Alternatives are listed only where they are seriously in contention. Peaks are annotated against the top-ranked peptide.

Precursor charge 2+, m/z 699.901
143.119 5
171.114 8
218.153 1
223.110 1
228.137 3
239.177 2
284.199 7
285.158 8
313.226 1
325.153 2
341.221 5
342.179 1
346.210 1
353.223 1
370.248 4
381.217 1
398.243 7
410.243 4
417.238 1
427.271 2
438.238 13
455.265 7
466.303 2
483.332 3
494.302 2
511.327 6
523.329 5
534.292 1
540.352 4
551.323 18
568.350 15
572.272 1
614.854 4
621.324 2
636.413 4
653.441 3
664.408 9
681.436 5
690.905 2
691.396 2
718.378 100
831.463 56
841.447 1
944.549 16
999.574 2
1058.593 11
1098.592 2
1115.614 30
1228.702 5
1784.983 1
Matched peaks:
mz,ion
218.153,y2 +AK
346.210,y4 +GA
534.292,y6 +ST
621.324,y7 +S
718.378,y8 +P
831.463,y9 +I
944.549,y10 +I
1058.593,y11 +N
1115.614,y12 +G
1228.702,y13 +L
614.854,y13(2+)
171.114,b2 +GI
284.199,b3 +L
341.221,b4 +G
455.265,b5 +N
568.350,b6 +I
681.436,b7 +I
1098.592,y12-NH3
438.238,b5-NH3
551.323,b6-NH3
664.408,b7-NH3
143.119,a2
313.226,a4
427.271,a5
540.352,a6
653.441,a7
690.905,precursor-H2O(2+)
691.396,precursor-NH3(2+)
228.137,internal-NI
285.158,internal-LGN
398.243,internal-ILGN
Best match: GILGNIIPSSTGAAK
Assignment confidence: very strong
Other contenders: nothing close
Modified residues: none
Monoisotopic mass: 1397.7878 Da
Cleavages seen: 10 of 14
Protein match: Glyceraldehyde-3-phosphate dehydrogenase (A0A0B6VU01)
Location: 199-213
Observed mass: 1397.787 Da
Residues whose order the peaks leave open: G1-I2, S10-T11, G12-A13, A14-K15

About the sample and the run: Taxonomy: Diplonema papillatum. Sample details: strain: ATCC 50162; material: cells; medium: ocean salt medium with 1% horse serum and 0.04% yeast extract; time: late exponential phase. The proteins underwent trypsin digestion. Which instrument? LTQ Orbitrap Elite. Fragments with a clear isotope pattern were recalculated as singly charged ions.